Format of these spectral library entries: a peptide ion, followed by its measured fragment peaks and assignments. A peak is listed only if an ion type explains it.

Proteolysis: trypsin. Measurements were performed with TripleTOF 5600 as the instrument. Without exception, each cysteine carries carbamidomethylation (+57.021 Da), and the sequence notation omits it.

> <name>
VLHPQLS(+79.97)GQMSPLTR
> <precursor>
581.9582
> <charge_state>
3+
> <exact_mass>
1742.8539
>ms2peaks
486.3023 -- 100 (y4)
573.3330 -- 62 (y5)
704.3705 -- 51 (y6)
350.2178 -- 25 (b3)
942.5171 -- 16 (b9-H3PO4)
1040.4888 -- 13 (b9)
389.2494 -- 13 (y3)
814.4532 -- 12 (b8-H3PO4)
110.0710 -- 11 (immonium H)
226.1190 -- 10 (internal PQ)
469.2796 -- 9 (y4-NH3)
276.1657 -- 8 (y2)
175.1192 -- 8 (y1)
104.0532 -- 7 (immonium M)
235.1184 -- 7 (internal HP)
688.4081 -- 7 (b6)
1073.5579 -- 7 (b10-H3PO4)
332.2066 -- 6 (b3-H2O)
575.3338 -- 6 (b5)
686.3677 -- 5 (y6-H2O)
576.2794 -- 4 (precursor-NH3(3+))
287.1732 -- 4 (y5(2+))
757.4355 -- 4 (b7-H3PO4)
185.1638 -- 3 (a2)
158.0941 -- 3 (y1-NH3)
1160.5819 -- 3 (b11-H3PO4)
Conf.: almost certain

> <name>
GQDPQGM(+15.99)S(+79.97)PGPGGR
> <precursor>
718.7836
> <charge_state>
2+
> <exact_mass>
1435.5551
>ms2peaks
540.2875 -- 100 (y6)
386.2169 -- 29 (y4)
1038.4768 -- 29 (y11-H3PO4)
568.7250 -- 20 (y11(2+))
284.0912 -- 20 (b3-NH3)
813.3624 -- 19 (y9-H3PO4)
226.1191 -- 17 (internal PQ)
911.3458 -- 14 (y9)
301.1145 -- 13 (b3)
186.0898 -- 12 (b2)
232.1422 -- 10 (y2)
609.3090 -- 7 (y7-H3PO4)
526.2260 -- 7 (b5)
169.0610 -- 7 (b2-NH3)
730.2890 -- 7 (b7)
443.2371 -- 7 (y5)
710.2848 -- 6 (precursor-NH3(2+))
1136.4503 -- 5 (y11)
398.1633 -- 4 (b4)
289.1627 -- 4 (y3)
198.1249 -- 4 (internal PQ-CO)
369.1942 -- 3 (y4-NH3)
1251.4923 -- 3 (y12)
854.3196 -- 3 (y8)
175.1189 -- 3 (y1)
1022.3834 -- 3 (y10-NH3)
941.4347 -- 2 (y10-H3PO4)
Conf.: almost certain

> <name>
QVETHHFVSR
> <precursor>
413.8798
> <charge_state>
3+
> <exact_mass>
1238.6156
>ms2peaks
110.0702 -- 100 (immonium H)
508.2876 -- 64 (y4)
645.3461 -- 49 (y5)
120.0797 -- 28 (immonium F)
361.2172 -- 20 (y3)
408.2081 -- 16 (precursor-NH3(3+))
262.1467 -- 15 (y2)
175.1165 -- 12 (y1)
407.8824 -- 11 (precursor-H2O(3+))
210.1249 -- 11 (b2-H2O)
245.1242 -- 10 (y2-NH3)
339.1693 -- 10 (b3-H2O)
158.0917 -- 10 (y1-NH3)
577.2703 -- 9 (b5-H2O)
883.4657 -- 7 (y7)
994.4847 -- 7 (y8-H2O)
440.2092 -- 6 (b7(2+))
102.0547 -- 5 (immonium E)
506.7460 -- 5 (y8(2+))
627.3394 -- 4 (y5-H2O)
628.3168 -- 4 (y5-NH3)
782.4012 -- 2 (y6)
578.2603 -- 2 (b5-NH3)
715.3150 -- 1 (b6-NH3)
Conf.: almost certain